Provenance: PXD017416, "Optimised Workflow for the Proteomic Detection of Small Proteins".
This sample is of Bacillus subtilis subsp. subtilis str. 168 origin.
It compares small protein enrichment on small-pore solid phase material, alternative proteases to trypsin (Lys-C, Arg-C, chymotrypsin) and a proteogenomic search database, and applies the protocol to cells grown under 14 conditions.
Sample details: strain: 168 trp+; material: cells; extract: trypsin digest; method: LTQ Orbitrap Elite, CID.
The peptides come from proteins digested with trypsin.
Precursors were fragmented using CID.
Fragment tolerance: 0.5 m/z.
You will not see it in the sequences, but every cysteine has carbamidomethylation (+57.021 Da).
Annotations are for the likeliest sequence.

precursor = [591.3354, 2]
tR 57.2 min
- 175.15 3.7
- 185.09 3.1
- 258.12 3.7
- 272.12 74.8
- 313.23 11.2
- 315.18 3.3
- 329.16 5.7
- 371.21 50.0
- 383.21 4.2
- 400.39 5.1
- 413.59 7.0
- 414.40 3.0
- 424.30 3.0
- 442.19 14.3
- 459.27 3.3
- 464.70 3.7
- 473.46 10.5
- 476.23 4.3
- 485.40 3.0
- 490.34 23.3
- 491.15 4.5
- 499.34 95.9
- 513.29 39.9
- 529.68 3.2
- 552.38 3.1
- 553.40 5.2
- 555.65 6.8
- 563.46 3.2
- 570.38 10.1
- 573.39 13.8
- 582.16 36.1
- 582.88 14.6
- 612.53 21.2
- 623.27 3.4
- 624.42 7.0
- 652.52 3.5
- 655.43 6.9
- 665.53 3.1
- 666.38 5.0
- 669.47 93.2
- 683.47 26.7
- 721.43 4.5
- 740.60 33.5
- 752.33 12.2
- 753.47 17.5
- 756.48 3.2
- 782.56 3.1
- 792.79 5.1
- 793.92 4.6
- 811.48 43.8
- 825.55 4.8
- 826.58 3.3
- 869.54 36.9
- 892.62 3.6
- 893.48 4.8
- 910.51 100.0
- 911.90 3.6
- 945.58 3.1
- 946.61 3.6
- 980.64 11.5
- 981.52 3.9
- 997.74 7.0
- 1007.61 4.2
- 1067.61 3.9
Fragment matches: 175.15: y1, 272.12: y2, 371.21: y3, 499.34: y4, 612.53: y5, 669.47: y6, 740.60: y7, 869.54: y8, 185.09: b2, 313.23: b3, 442.19: b4, 513.29: b5, 570.38: b6, 683.47: b7, 811.48: b8, 910.51: b9, 1007.61: b10, 980.64: y9-NH3, 490.34: y9-H2O 2+, 424.30: b4-H2O, 552.38: b6-H2O, 553.40: b6-NH3, 665.53: b7-H2O, 666.38: b7-NH3, 892.62: b9-H2O, 893.48: b9-NH3, 655.43: a7, 582.16: precursor-H2O 2+, 981.52: y9-NH3 iso1
Proposed peptide: ALQEAGLQVPR (99%)
PTMs: none
Chemical formula: C51H88N16O16
Monoisotopic mass: 1180.6564 Da
Precursor mass error: -0.1 ppm
Share of listed intensity explained: 80%
Bonds covered: 9 of 10
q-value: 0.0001
Measured neutral mass: 1180.656 Da